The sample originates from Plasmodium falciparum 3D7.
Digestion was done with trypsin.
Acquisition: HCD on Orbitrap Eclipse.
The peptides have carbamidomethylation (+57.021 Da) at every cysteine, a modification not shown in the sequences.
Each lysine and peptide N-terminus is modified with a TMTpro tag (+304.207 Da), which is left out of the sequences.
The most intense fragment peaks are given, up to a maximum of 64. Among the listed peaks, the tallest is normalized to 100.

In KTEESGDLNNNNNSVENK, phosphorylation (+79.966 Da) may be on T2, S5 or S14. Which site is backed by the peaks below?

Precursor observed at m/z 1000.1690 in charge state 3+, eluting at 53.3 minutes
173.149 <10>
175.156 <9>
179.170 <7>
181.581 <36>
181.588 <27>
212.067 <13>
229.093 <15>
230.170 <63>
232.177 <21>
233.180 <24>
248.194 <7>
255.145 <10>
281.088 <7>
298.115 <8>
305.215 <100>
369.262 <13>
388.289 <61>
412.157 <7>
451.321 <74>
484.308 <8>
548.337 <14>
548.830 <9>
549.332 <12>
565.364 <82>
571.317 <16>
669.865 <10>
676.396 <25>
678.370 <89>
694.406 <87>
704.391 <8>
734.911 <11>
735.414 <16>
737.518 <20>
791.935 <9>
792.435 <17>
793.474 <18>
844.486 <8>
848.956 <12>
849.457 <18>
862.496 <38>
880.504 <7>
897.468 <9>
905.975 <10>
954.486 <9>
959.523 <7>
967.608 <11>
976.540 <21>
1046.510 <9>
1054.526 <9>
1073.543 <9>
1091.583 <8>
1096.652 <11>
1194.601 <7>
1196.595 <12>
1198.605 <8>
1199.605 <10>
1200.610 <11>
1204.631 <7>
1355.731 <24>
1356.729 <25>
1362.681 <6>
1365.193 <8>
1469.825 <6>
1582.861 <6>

With the modification on S14 there is a fit to b7++ at 678.370, b10++ at 848.956 and b7 at 1355.731; with it on S5 there is not. On the basis of b7++ at 678.370, b10++ at 848.956 and b7 at 1355.731, the site that fits is S14, not T2. Assigned site S14: KTEESGDLNNNNNS(ph)VENK.

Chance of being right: 0.99
Peak assignments: 229.093 internal-NN; 305.215 intact tag; 369.262 b1++; 451.321 y1; 484.308 b3++; 548.337 y2-NH3; 548.830 b4++; 549.332 b4++ isotope; 565.364 y2; 676.396 y3-H2O; 678.370 b7++; 694.406 y3; 734.911 b8++; 735.414 b8++ isotope; 737.518 b1; 791.935 b9++; 793.474 y4; 848.956 b10++; 849.457 b10++ isotope; 862.496 y5-H3PO4; 897.468 b11-NH3++; 905.975 b11++; 954.486 b12-NH3++; 967.608 b3; 976.540 y6-H3PO4; 1054.526 b14-H3PO4++; 1096.652 b4; 1204.631 y8-H3PO4; 1355.731 b7; 1356.729 b7 isotope; 1582.861 b9